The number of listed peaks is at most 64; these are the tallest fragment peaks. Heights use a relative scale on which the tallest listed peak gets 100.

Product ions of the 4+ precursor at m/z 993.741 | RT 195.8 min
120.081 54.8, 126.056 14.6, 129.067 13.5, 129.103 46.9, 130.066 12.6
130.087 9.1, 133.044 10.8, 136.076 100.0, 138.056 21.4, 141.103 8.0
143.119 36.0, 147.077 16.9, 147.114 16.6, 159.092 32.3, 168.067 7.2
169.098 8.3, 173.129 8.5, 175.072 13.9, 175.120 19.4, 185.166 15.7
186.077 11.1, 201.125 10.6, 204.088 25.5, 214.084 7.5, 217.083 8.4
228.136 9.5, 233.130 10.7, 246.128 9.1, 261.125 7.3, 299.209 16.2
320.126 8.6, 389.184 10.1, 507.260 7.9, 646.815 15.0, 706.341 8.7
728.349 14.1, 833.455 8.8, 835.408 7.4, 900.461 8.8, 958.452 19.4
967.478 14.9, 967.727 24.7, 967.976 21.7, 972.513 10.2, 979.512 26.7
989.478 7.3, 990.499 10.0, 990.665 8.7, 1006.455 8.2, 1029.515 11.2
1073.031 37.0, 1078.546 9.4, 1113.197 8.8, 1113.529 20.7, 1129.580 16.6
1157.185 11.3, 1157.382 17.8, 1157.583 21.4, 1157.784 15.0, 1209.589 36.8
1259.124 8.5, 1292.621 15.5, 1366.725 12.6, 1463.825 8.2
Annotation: 120.081 imm(F); 133.044 imm(C(cam)); 136.076 imm(Y); 141.103 b2-H2O++; 143.119 a1; 159.092 imm(W); 173.129 internal IS-CO; 175.120 y1; 201.125 internal IS; 299.209 b2; 646.815 b11++; 728.349 b12++; 833.455 y14++; 979.512 y8; 989.478 parent-NH3++++; 1006.455 b17-H2O++; 1029.515 y17++; 1073.031 y18++; 1129.580 y19++; 1209.589 y20++; 1259.124 y21++; 1292.621 b11; 1366.725 y12
Plausible peptides:
1) (+57.02)-LKPEGFFDSVDYVC(+57.02)ISDNYWLGTTKPC(+57.02)ITYGLR, long shot, 25%
2) LK(+57.02)PEGFFDSVDYVC(+57.02)ISDNYWLGTTKPC(+57.02)ITYGLR, long shot, 5%
The site of the modification is ambiguous.

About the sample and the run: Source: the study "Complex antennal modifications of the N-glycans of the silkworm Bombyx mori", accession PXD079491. The sample originates from Bombyx mori. Conditions of this sample: extract: HILIC glycopeptide enrichment, trypsin in-solution digest. Enzyme used for proteolysis: trypsin. Precursors were fragmented using HCD; instrument: Q Exactive HF.